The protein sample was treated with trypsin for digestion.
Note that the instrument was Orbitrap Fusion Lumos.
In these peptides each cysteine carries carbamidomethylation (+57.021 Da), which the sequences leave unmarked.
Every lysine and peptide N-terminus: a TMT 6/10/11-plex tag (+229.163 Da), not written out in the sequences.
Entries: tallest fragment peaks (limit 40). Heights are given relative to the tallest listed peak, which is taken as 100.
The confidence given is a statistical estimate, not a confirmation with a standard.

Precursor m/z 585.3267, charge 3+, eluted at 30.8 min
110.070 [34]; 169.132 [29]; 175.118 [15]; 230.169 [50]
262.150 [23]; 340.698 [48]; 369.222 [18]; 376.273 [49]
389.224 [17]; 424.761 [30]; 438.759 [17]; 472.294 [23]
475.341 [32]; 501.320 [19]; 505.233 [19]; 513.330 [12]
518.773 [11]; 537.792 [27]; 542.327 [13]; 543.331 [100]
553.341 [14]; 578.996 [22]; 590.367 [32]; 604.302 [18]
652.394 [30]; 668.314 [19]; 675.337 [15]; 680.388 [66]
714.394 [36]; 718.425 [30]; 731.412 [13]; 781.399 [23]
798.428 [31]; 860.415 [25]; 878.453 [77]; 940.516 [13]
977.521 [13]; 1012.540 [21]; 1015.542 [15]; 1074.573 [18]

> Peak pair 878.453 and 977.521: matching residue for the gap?
The spacing comes out at 99.068. That corresponds to valine (V), residue mass 99.068.

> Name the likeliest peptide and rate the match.
ELAHPVCQDVK (prob. 99%)

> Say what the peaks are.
{"y1+": 376.273, "y2+": 475.341, "y3+": 590.367, "y4+": 718.425, "y5+": 878.453, "y6+": 977.521, "y7+": 1074.573, "y7++": 537.792, "b2+": 472.294, "b3+": 543.331, "b4+": 680.388, "b4++": 340.698, "b5++": 389.224, "b6++": 438.759, "b7++": 518.773, "a4+": 652.394, "imm(H)": 110.070, "intact tag": 230.169}

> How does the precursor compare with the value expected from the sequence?
Taking 585.3272 as the calculated m/z, the error equals -0.9 ppm.